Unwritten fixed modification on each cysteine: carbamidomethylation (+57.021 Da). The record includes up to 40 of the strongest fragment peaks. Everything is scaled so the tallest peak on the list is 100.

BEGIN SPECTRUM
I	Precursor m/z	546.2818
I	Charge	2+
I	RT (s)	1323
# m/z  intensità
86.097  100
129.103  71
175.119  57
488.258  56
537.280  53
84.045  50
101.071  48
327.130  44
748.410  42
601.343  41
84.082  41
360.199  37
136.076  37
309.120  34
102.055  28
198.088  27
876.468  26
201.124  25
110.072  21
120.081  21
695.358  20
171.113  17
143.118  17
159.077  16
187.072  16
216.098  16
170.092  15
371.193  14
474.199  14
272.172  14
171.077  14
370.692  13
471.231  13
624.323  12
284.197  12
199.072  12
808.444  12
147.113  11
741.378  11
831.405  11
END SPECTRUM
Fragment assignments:
m/z 86.097: imm(L/I)
m/z 175.119: y1
m/z 488.258: y4
m/z 537.280: p-H2O++
m/z 84.045: imm(Q-NH3)
m/z 101.071: a1
m/z 327.130: b3-NH3
m/z 748.410: y6
m/z 601.343: y5
m/z 360.199: y3
m/z 198.088: b2-H2O
m/z 876.468: y7
m/z 120.081: imm(F)
m/z 216.098: b2
m/z 474.199: b4-NH3
m/z 471.231: y4-NH3
m/z 199.072: b2-NH3
Best candidate: QSQFIQGQR
Certainty: 99%
Modifications: none; Molecular formula: C46H74N16O15; Calculated monoisotopic mass: 1090.5520 Da; Share of listed intensity explained: 58%; Neutral mass: 1090.549 Da

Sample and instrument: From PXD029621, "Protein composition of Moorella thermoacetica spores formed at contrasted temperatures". The material is from Moorella thermoacetica ATCC 39073. The sample: strain: ATCC 39073; material: spores; treatment: sporulation at 55 °C; medium: meat liver agar; extract: total spore protein extract. Cleaved with trypsin. For these measurements the instrument was Exactive Plus and fragmentation was done by HCD.